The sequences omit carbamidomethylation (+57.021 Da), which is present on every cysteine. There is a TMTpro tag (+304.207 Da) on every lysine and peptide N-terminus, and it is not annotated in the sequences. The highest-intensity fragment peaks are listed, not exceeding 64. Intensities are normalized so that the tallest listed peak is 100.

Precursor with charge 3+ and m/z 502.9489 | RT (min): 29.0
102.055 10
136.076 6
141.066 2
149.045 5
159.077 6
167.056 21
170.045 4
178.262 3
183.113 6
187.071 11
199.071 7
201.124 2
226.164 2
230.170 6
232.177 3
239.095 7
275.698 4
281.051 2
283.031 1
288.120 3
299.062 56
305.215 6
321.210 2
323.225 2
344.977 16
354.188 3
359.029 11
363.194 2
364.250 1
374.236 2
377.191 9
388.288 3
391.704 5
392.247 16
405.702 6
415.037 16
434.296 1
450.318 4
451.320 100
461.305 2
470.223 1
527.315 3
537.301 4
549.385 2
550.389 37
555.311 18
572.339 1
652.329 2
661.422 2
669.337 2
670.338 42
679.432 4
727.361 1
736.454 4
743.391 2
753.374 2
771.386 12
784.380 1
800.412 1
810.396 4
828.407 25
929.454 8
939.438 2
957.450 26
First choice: SYDTGEVK
Posterior probability: 0.99
Molecular formula: C54[13C]14H109N11[15N]4O22 | Calculated mass: 1505.8223 Da | Precursor mass error: +1.7 ppm | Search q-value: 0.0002 | Observed mass: 1505.825 Da
Peak annotations: 451.320 y1; 226.164 y1++; 550.389 y2; 275.698 y2++; 679.432 y3; 736.454 y4; 392.247 b1; 555.311 b2; 670.338 b3; 771.386 b4; 828.407 b5; 957.450 b6; 434.296 y1-NH3; 661.422 y3-H2O; 537.301 b2-H2O; 652.329 b3-H2O; 753.374 b4-H2O; 810.396 b5-H2O; 939.438 b6-H2O; 364.250 a1; 527.315 a2; 743.391 a4; 800.412 a5; 929.454 a6; 141.066 int TG-H2O; 159.077 int TG; 187.071 int GE; 288.120 int TGE; 102.055 imm E; 136.076 imm Y; 305.215 whole tag

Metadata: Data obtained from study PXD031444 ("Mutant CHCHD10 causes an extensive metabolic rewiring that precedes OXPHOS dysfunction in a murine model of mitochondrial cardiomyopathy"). The origin of the sample is Mus musculus. Sample details: material: heart. For digestion, trypsin was used. Instrument and fragmentation method: Orbitrap Fusion Lumos, HCD.